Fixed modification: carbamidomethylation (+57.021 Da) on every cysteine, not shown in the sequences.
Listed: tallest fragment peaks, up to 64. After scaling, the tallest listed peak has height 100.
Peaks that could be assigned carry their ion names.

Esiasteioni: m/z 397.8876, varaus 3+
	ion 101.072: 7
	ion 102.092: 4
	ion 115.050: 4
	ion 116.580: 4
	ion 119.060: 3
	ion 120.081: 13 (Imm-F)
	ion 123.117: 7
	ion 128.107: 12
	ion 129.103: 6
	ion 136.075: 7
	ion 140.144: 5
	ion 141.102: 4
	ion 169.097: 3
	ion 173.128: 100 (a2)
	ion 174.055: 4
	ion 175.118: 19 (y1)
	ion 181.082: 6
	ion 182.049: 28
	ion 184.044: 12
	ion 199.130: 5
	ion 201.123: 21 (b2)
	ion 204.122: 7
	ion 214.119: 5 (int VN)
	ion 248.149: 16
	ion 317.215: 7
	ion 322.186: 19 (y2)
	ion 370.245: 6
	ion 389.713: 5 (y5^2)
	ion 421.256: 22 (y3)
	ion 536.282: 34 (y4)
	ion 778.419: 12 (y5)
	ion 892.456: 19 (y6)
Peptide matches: {"TVVNK[+114.0429]DVFR": "near certain"}
Modified residues: a diglycine remnant of ubiquitin on K5
Explained intensity: 63%
Backbone bonds with an ion: 7 of 8
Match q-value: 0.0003
Protein's organism: Homo sapiens
Residues the ladder does not order: T1-V2

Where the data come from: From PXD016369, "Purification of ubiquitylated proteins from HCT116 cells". Source organism: Homo sapiens. Urea lysis with bortezomib; ubiquitylated proteins captured with biotinylated TR-TUBE and streptavidin beads, trypsin digestion, K-ε-GG antibody enrichment of di-Gly peptides, SDB/GC desalting; label-free LC-MS/MS on Q Exactive. Recorded for this sample: strain: HCT116; material: cells; health: colon carcinoma; treatment: untreated; dose: 0 M; time: 0 min; extract: di-Gly peptide enrichment of TUBE-captured ubiquitylated proteins. The peptides result from digestion with trypsin. Run on Q Exactive.